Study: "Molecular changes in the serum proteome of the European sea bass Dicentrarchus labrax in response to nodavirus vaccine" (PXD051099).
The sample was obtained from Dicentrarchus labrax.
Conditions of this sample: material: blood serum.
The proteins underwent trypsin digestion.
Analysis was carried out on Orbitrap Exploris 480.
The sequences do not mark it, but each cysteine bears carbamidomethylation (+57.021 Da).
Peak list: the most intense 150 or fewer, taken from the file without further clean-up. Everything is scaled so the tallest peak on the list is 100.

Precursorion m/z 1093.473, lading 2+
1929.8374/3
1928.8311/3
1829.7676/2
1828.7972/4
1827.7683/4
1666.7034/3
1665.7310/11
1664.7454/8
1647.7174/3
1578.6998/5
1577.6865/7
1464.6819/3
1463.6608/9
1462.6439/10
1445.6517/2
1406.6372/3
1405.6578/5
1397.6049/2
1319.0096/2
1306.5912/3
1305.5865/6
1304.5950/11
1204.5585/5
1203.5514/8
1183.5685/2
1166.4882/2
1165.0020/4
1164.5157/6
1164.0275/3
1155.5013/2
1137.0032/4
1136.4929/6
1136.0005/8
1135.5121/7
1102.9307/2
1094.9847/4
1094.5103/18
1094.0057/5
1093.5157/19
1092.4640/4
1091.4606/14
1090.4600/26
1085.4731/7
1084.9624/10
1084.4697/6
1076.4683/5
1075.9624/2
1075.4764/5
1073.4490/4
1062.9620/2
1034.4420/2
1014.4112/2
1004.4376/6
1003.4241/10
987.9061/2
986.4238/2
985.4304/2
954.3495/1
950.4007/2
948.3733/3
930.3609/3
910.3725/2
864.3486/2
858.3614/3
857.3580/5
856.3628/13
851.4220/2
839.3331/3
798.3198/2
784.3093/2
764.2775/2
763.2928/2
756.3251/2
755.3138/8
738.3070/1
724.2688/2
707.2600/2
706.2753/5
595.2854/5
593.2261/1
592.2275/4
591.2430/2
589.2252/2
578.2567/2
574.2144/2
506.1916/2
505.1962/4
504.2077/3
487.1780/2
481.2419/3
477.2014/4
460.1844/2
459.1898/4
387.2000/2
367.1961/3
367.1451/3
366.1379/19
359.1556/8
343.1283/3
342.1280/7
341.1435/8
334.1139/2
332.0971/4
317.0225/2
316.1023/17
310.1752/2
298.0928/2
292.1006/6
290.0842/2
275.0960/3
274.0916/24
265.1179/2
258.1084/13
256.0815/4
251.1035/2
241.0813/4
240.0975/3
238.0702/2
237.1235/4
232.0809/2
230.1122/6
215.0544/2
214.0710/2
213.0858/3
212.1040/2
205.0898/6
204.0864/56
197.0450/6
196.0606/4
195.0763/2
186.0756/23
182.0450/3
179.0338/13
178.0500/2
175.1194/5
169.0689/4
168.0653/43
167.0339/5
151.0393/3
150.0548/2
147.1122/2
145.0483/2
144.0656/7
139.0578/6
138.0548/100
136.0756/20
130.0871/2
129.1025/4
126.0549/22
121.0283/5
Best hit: QETYSDGTTLSFTCNNGYK - firm
Formula: C92H136N24O36S; Calculated monoisotopic mass: 2184.9270 Da; Intensity explained: 32%; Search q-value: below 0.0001; Protein: Sushi domain-containing protein (LOC127362481, A0A8P4GD71); Location: 41-59; Species: Dicentrarchus labrax; Precursor neutral mass: 2184.931 Da
Explained peaks: 147.1122 [y1], 310.1752 [y2], 367.1961 [y3], 481.2419 [y4], 595.2854 [y5], 755.3138 [y6], 856.3628 [y7], 1003.4241 [y8], 1090.4600 [y9], 1203.5514 [y10], 1304.5950 [y11], 1405.6578 [y12], 1462.6439 [y13], 1577.6865 [y14], 1664.7454 [y15], 1827.7683 [y16], 1928.8311 [y17], 258.1084 [b2], 359.1556 [b3], 724.2688 [b6], 129.1025 [y1-H2O], 130.0871 [y1-NH3], 578.2567 [y5-NH3], 839.3331 [y7-NH3], 985.4304 [y8-H2O], 1073.4490 [y9-NH3], 1445.6517 [y13-NH3], 1647.7174 [y15-NH3], 240.0975 [b2-H2O], 241.0813 [b2-NH3], 341.1435 [b3-H2O], 342.1280 [b3-NH3], 504.2077 [b4-H2O], 505.1962 [b4-NH3], 591.2430 [b5-H2O], 592.2275 [b5-NH3], 706.2753 [b6-H2O], 707.2600 [b6-NH3], 763.2928 [b7-H2O], 764.2775 [b7-NH3], 864.3486 [b8-H2O], 1166.4882 [b11-NH3], 230.1122 [a2], 1084.4697 [p-H2O++], 1084.9624 [p-NH3++], 136.0756 [Imm-Y], 343.1283 [b3-NH3 isotope], 593.2261 [b5-NH3 isotope], 1085.4731 [p-NH3++ isotope], 1091.4606 [y9 isotope], 1092.4640 [y9 2nd isotope], 1204.5585 [y10 isotope], 1578.6998 [y14 isotope], 1929.8374 [y17 isotope]